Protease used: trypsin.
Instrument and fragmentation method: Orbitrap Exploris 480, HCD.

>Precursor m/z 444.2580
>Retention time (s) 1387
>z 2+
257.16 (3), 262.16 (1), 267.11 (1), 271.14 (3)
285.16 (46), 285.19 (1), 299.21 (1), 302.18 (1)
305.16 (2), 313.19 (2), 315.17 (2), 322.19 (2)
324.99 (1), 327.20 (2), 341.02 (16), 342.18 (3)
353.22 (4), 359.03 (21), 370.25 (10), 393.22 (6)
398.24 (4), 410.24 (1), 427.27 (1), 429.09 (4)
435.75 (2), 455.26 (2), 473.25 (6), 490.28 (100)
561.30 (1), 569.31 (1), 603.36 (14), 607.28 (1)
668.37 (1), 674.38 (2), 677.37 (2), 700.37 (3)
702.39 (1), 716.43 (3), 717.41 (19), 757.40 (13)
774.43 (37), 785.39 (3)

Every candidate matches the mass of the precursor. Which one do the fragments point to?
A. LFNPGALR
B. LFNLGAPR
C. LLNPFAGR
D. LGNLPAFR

D, that is, LGNLPAFR. How many b and y ions match? 2 for A, 2 for B, 1 for C and 9 for D.

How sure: 0.99
Peak identities:
m/z 257.16: a3
m/z 285.16: b3
m/z 302.18: y5(2+)
m/z 305.16: y2-NH3
m/z 322.19: y2
m/z 370.25: a4
m/z 393.22: y3
m/z 398.24: b4
m/z 435.75: prec-NH3(2+)
m/z 473.25: y4-NH3
m/z 490.28: y4
m/z 603.36: y5
m/z 700.37: y6-NH3
m/z 717.41: y6
m/z 757.40: y7-NH3
m/z 774.43: y7